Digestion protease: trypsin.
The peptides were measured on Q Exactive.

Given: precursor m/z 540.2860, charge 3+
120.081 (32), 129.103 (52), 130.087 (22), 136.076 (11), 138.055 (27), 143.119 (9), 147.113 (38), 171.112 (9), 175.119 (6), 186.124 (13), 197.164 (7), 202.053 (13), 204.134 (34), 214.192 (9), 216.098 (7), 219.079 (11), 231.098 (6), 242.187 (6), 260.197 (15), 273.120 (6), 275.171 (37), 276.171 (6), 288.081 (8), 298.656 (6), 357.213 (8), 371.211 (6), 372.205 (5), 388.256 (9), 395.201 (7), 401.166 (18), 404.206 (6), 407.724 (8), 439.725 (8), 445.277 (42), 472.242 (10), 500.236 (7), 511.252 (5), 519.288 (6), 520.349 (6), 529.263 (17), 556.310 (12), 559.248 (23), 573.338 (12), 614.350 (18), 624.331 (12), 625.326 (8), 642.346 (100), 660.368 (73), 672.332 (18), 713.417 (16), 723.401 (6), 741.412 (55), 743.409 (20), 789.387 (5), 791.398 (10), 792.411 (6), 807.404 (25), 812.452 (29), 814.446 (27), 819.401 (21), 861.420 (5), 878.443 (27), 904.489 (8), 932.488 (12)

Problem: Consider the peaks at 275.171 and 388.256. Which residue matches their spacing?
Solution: The separation is 113.085, consistent with leucine or isoleucine (L/I) at residue mass 113.084.

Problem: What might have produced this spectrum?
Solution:
- KIDDGLVAM(ox)SQGLAGK (0.99)

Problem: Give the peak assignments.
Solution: 129.103 is y1-H2O | 130.087 is y1-NH3 | 143.119 is internal-GL-CO | 147.113 is y1 | 171.112 is internal-GL | 186.124 is y2-H2O | 204.134 is y2 | 214.192 is a2 | 216.098 is internal-SQ | 219.079 is internal-AM(ox) | 242.187 is b2 | 273.120 is internal-SQG | 275.171 is y3 | 288.081 is internal-DDG | 357.213 is b3 | 371.211 is b7++ | 372.205 is y8-CH4SO++ | 388.256 is y4 | 395.201 is y8-H2O++ | 401.166 is internal-IDDG | 404.206 is y8++ | 407.724 is y9-CH4SO++ | 439.725 is y9++ | 445.277 is y5 | 472.242 is b4 | 511.252 is b5-H2O | 529.263 is b5 | 556.310 is y6-NH3 | 573.338 is y6 | 614.350 is a6 | 624.331 is b6-H2O | 625.326 is b6-NH3 | 642.346 is b6 | 660.368 is y7 | 713.417 is a7 | 723.401 is b7-H2O | 741.412 is b7 | 743.409 is y8-CH4SO | 789.387 is y8-H2O | 807.404 is y8 | 812.452 is b8 | 814.446 is y9-CH4SO | 861.420 is y9-NH3 | 878.443 is y9